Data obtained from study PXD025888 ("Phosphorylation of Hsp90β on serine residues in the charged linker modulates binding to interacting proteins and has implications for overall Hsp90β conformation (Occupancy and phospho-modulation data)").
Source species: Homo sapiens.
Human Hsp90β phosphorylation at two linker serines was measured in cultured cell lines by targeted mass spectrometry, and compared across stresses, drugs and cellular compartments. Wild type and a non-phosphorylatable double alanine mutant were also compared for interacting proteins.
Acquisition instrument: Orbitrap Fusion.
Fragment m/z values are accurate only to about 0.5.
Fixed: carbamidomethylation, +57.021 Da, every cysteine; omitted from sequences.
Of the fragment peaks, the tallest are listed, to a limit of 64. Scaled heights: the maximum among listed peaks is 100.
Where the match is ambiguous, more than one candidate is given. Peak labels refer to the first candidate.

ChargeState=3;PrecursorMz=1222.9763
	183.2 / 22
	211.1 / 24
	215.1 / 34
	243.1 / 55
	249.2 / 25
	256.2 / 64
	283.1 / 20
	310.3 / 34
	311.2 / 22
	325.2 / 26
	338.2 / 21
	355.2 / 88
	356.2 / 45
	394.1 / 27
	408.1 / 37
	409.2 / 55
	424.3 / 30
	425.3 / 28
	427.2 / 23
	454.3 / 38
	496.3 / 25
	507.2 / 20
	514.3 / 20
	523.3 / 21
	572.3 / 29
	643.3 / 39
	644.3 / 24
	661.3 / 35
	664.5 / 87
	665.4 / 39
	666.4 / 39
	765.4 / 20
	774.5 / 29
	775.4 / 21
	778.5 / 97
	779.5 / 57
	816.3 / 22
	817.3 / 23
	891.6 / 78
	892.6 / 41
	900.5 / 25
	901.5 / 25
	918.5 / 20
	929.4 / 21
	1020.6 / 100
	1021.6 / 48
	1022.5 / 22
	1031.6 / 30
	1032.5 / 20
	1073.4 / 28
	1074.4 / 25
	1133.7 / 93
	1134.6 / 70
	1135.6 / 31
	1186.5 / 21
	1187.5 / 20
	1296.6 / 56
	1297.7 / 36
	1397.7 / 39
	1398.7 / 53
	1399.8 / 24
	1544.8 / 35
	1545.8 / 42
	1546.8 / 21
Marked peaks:
  215.1 a2
  243.1 b2
  256.2 y2
  338.2 y3-NH3 or b3-H2O
  355.2 y3
  409.2 b4-H2O
  427.2 b4
  454.3 y4
  496.3 b5-H2O
  514.3 b5
  643.3 b6-H2O
  661.3 b6
  664.5 y6
  665.4 y6 isotope
  774.5 b7
  778.5 y7
  779.5 y7 isotope
  891.6 y8
  892.6 y8 isotope
  900.5 b9-H2O
  918.5 b9
  1020.6 y9
  1021.6 y9 isotope
  1031.6 b10
  1032.5 b10 isotope
  1133.7 y10
  1134.6 y10 isotope
  1186.5 b20 2+
  1296.6 y11
  1297.7 y11 isotope
  1397.7 y12
  1544.8 y13
  1545.8 y13 isotope
Leading candidate: EILASFISGLFNFYEDLYFTYLEINPLVVTK[+8.0142], 99%
Molecular formula: C172[13C]6H260N32[15N]2O49; Theoretical neutral mass: 3665.9040 Da; Error: +0.8 ppm; Explained intensity: 65%; Cleavages seen: 18 of 30; Protein match: ATP-citrate synthase (ACLY, P53396); Species: Homo sapiens; Observed mass: 3665.907 Da